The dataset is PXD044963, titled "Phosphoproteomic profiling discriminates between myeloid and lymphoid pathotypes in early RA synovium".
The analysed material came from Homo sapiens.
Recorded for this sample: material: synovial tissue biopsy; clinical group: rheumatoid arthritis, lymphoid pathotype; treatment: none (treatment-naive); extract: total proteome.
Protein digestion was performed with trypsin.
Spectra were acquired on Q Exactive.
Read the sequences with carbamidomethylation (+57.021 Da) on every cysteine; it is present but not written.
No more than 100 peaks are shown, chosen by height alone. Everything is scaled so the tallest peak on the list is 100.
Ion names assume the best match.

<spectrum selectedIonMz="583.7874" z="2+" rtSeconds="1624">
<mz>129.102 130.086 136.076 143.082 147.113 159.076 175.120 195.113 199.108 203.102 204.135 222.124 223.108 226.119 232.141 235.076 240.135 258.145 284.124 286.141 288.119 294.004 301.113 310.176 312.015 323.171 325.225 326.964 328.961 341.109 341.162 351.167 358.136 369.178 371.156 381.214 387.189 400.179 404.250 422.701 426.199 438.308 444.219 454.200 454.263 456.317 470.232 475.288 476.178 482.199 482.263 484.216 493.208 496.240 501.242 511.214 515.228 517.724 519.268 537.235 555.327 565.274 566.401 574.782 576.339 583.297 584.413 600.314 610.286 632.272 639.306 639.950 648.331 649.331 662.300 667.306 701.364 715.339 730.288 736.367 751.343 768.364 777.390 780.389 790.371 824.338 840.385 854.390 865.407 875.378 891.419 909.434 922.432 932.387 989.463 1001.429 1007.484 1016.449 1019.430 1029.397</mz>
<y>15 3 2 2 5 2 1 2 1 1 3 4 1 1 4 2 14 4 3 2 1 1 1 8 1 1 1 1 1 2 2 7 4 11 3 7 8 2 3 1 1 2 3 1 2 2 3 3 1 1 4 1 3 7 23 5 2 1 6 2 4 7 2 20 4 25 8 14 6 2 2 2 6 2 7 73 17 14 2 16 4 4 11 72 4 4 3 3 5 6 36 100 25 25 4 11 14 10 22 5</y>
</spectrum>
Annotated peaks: y1 147.11, y2 310.18, y3 381.21, y4 496.24, y5 610.29, y6 667.31, y7 780.39, y8 909.43, y9 2+ 519.27, b2 258.15, b3 387.19, y1-H2O 129.10, y1-NH3 130.09, y8-H2O 891.42, b2-H2O 240.14, b3-H2O 369.18, b4-H2O 482.26, precursor-H2O 2+ 574.78, internal NDA 301.11, internal GNDA 358.14, immonium Y 136.08
Possible identities: {"EKELGNDAYK": 0.99}
Modifications: none
Calculated mass: 1165.5615 Da
Precursor mass error: -1.1 ppm
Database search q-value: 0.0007
Protein: Stress-induced-phosphoprotein 1 (STIP1, P31948)
Location: 228-237
Taxon: Homo sapiens
Observed mass: 1165.560 Da
Residues the ladder does not order: none
Probably mixed in: AATGECTATVGK, charge 2, m/z 583.28; its peaks: b2 143.08, y2 204.14, y4 404.25, y5 475.29, y6 576.34, y7 736.37, y8 865.41, y9 922.43